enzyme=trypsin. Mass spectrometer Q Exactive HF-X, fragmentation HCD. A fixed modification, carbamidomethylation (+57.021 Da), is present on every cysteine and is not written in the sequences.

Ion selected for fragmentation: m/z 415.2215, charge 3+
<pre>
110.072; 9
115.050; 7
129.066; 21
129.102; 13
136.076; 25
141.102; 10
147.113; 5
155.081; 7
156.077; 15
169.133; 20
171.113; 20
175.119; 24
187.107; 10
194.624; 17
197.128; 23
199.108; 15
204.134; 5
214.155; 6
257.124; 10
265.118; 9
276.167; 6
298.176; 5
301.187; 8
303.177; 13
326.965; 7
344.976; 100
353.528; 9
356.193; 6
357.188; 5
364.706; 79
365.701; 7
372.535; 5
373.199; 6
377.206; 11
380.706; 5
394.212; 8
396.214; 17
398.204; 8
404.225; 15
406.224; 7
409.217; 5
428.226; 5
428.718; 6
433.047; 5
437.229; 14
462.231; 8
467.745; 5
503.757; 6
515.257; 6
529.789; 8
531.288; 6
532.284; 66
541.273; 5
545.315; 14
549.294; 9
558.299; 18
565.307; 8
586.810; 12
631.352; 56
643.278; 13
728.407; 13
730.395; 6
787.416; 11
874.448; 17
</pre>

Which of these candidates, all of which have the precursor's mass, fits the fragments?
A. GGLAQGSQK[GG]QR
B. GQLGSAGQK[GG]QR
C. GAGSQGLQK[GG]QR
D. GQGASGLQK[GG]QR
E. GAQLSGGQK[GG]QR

Answer: E (GAQLSGGQK[GG]QR).

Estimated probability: 99%
Interpreted peaks: {"b2": 129.07, "y1": 175.12, "b3": 257.12, "y2": 303.18, "y5-NH3++": 357.19, "y5++": 365.70, "y9+++": 372.54, "y6++": 394.21, "y10+++": 396.21, "parent-H2O+++": 409.22, "y7-H2O++": 428.72, "y3": 545.32, "y9-H2O++": 549.29, "y9++": 558.30, "y5": 730.40, "y6": 787.42, "y7": 874.45}